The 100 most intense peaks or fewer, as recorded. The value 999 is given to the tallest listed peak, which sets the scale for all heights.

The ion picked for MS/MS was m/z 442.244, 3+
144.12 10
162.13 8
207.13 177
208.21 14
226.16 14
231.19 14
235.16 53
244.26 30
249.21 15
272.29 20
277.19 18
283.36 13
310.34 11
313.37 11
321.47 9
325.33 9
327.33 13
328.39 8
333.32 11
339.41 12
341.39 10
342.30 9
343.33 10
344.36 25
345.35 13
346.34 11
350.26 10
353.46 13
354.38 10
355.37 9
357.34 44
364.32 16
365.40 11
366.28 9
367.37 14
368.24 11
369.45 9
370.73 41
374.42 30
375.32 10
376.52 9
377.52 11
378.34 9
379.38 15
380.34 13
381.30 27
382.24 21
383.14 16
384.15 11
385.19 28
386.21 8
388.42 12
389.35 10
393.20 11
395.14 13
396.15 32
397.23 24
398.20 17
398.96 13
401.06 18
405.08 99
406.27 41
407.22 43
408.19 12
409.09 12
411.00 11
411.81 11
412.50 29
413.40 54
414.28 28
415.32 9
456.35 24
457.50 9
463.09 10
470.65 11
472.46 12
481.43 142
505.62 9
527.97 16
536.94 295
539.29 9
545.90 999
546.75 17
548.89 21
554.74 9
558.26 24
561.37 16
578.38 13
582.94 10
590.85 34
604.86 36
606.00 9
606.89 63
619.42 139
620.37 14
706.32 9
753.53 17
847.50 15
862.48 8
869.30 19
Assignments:
| m/z | ion |
|---|---|
| 244.26 | y2 +PK |
| 357.34 | y3 +L |
| 456.35 | y4 +V |
| 374.42 | y6++ +KY |
| 481.43 | y8++ +VD |
| 545.90 | y9++ +E |
| 413.40 | y10+++ +F |
| 235.16 | b2 +SF |
| 536.94 | y9-H2O++ |
| 207.13 | a2 |
| 619.42 | y5 or y10++ |
| 457.50 | y4 13C |
Candidate: SFEVDKYVLPK
Reliability: high, 99%
Elemental formula: C63H97N13O18; Calculated mass: 1323.7075 Da; Matched intensity: 58%

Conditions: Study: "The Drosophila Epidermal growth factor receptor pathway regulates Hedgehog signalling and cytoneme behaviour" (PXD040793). Sample: Drosophila melanogaster. Conditions of this sample: material: whole larvae; genotype: act-Gal4, Gal80ts > UAS-Ihog-RFP; treatment: RFP-Trap pull-down of Ihog-RFP; time: 18 h transgene expression; extract: RFP-Trap immunoprecipitate. Proteins were subjected to digestion with trypsin. Fragmentation was carried out by CID, with LTQ Orbitrap Velos as the instrument. MS2 resolution: low (0.5 m/z tolerance).